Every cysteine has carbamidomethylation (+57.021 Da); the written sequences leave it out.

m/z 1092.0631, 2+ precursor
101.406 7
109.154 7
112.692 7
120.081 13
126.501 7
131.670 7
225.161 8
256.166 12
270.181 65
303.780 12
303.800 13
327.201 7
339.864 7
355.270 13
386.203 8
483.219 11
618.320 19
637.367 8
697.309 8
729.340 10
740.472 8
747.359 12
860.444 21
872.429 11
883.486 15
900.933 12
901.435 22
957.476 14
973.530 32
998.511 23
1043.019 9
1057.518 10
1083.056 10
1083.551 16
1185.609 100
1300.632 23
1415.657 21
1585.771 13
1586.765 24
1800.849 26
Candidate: VGIIGGTGIDDPDILEGRQ(+0.98)EK (0.90)
Modified residues: deamidation on Q19; Calculated mass: 2182.1117 Da; Precursor error: -0.0 ppm; Bonds covered: 11 of 20; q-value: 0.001
Peaks accounted for: 270.181 -> b(3), 618.320 -> y(5), 637.367 -> b(8)-H2O, 747.359 -> y(6), 860.444 -> y(7), 872.429 -> y(16)(2+), 883.486 -> b(10), 900.933 -> y(17)(2+), 901.435 -> y(17)(2+) M+1, 957.476 -> y(18)(2+), 973.530 -> y(8), 998.511 -> b(11), 1083.056 -> parent-H2O(2+), 1083.551 -> parent-NH3(2+), 1185.609 -> y(10), 1300.632 -> y(11), 1415.657 -> y(12), 1585.771 -> y(14), 1586.765 -> y(14) M+1, 1800.849 -> y(17)

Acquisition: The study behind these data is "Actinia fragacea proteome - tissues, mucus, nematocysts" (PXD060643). This sample is of Actinia fragacea origin. Sample conditions: extract: SDT buffer protein extract, trypsin digest. Proteolysis was carried out with trypsin. Fragmentation by HCD; spectra measured on Q Exactive HF.